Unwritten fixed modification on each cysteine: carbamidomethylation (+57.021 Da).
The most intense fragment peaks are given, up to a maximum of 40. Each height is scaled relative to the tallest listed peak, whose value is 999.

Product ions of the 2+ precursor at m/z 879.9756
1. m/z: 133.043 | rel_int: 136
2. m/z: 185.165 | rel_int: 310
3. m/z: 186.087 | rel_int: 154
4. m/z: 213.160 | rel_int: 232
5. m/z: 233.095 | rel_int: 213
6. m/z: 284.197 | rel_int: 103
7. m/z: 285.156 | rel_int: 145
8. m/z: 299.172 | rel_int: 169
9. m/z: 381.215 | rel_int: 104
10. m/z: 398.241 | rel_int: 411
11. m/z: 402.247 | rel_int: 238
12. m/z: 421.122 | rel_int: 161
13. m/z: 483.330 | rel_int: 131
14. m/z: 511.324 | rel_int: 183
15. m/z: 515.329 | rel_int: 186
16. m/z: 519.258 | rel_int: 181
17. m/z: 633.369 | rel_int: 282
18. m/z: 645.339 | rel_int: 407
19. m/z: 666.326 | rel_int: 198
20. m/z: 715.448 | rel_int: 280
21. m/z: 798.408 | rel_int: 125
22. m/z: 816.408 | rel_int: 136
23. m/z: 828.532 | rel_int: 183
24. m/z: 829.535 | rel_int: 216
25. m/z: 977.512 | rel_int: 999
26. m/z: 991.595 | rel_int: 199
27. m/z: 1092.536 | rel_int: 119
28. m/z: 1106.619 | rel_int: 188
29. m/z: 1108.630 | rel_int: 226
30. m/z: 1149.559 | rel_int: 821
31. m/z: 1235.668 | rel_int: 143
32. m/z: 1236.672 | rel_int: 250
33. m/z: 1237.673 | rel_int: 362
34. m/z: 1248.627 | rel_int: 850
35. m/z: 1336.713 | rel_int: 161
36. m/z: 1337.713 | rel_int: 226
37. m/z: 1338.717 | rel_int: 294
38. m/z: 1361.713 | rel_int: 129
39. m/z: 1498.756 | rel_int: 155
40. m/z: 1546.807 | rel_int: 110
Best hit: IVANIVGDPTLFGEWK
Confidence in the match: high, 99%
Mods: none; Share of listed intensity explained: 52%; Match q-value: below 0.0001; Protein: Aspartate aminotransferase (KIW84_060753, A0A9D4W2A0); Location: 348-363
Identified fragments:
mz,ion
185.17,a2
186.09,internal AN
213.16,b2
284.20,b3
285.16,internal VAN
299.17,internal ANI
381.22,b4-NH3
398.24,b4
483.33,a5
511.32,b5
519.26,y4
666.33,y5
977.51,y8
1092.54,y9
1149.56,y10
1248.63,y11
1361.71,y12

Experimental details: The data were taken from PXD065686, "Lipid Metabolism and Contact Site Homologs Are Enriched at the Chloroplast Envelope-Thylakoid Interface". The origin of the sample is Lathyrus oleraceus. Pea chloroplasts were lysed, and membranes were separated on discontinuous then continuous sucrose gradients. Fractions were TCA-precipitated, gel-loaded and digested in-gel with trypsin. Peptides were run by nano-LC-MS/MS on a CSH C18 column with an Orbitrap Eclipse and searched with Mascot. The sample: material: chloroplast membrane fraction; extract: sucrose gradient membrane fraction, in-gel tryptic digest. Proteolysis was carried out with trypsin. The data come from Orbitrap Eclipse.